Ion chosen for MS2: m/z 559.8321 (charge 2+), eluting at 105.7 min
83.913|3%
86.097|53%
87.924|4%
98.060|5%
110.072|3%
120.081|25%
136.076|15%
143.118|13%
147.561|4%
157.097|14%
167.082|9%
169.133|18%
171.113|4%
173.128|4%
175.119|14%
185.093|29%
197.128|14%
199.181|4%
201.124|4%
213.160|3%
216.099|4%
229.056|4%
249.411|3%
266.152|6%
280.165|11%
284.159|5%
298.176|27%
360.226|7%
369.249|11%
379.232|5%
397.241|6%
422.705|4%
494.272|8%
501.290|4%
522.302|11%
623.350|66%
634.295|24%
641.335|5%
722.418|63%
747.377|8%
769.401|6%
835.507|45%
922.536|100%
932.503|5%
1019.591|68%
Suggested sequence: VPSLVTSFIR 99%
Elemental formula: C52H87N13O14
Theoretical neutral mass: 1117.6495 Da
Intensity explained: 82%
Cleavages seen: 7 of 9
Order not shown by the fragments: S7-I9
Fragment annotation: 86.097: immonium L/I | 120.081: immonium F | 157.097: internal-PS-CO | 167.082: internal-PS-H2O | 169.133: a2 | 173.128: internal-SL-CO | 175.119: y1 | 185.093: internal-PS | 197.128: b2 | 201.124: internal-SL | 213.160: internal-LV | 266.152: b3-H2O | 280.165: internal-PSL-H2O | 284.159: b3 | 298.176: internal-PSL | 369.249: a4 | 379.232: b4-H2O | 397.241: b4 | 501.290: y9-H2O^2 | 522.302: y4 | 623.350: y5 | 722.418: y6 | 835.507: y7 | 922.536: y8 | 1019.591: y9

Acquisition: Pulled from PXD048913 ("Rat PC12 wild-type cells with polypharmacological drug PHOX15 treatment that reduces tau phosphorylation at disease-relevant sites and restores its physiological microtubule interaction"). Sample organism: Rattus norvegicus. Protease: trypsin. The measurements were made on Q Exactive.